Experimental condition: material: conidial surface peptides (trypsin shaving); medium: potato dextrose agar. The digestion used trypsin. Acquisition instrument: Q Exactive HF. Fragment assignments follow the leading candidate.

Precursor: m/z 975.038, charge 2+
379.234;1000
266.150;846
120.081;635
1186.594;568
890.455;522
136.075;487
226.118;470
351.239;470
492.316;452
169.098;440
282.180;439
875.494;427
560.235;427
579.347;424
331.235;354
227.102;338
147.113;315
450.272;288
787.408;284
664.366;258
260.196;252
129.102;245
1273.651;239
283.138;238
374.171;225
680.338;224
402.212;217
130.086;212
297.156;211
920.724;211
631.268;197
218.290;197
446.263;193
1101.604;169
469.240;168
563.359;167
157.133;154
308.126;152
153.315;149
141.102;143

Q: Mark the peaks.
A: 147.113 (y_1+) | 260.196 (y_2+) | 331.235 (y_3+) | 446.263 (y_4+) | 664.366 (y_6+) | 890.455 (y_8+) | 1186.594 (y_11+) | 1273.651 (y_12+) | 282.180 (b_3+) | 379.234 (b_4+) | 450.272 (b_5+) | 563.359 (b_6+) | 129.102 (y_1-H2O+) | 130.086 (y_1-NH3+) | 157.133 (a_2+) | 351.239 (a_4+) | 141.102 (int(PA-CO)) | 169.098 (int(PA)) | 226.118 (int(PQ)) | 227.102 (int(PE)) | 266.150 (int(PPA)) | 297.156 (int(PQA)) | 374.171 (int(PEF)) | 492.316 (int(PPAIL)) | 560.235 (int(PEFAD)) | 579.347 (int(PPAILS)) | 631.268 (int(PEFADA)) | 120.081 (immonium F)

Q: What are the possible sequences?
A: ALPPAILSPQAPEFADALK - very strong

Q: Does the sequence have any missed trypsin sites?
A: The peptide contains none.